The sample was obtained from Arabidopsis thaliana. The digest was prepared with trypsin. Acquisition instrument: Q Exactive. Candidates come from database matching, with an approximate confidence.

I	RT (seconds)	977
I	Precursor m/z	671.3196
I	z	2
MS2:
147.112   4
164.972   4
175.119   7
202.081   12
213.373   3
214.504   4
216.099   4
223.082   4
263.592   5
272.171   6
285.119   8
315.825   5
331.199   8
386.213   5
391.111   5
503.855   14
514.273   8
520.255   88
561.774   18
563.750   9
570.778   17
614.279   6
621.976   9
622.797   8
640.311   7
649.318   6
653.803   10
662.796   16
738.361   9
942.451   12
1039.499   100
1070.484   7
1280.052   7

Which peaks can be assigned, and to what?
175.119 [y1] | 272.171 [y2] | 386.213 [y3] | 514.273 [y4] | 738.361 [y6] | 942.451 [y8] | 1039.499 [y9] | 520.255 [y9^2] | 570.778 [y10^2] | 202.081 [b2] | 561.774 [y10-H2O^2] | 285.119 [b3-H2O] | 662.796 [precursor-NH3^2]

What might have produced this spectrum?
NSTPGFSHQNPR
Certainty: confident, 99%

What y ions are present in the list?
y1, y2, y3, y4, y6, y8, y9 and y10.

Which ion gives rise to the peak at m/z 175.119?
m/z 175.119 corresponds to y1, i.e. the last residue (R), charge 1+.

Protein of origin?
GYF domain-containing protein (At1g27430, F4HSW8), residues 1089 to 1100; the same sequence is also encoded elsewhere (other genes: 5).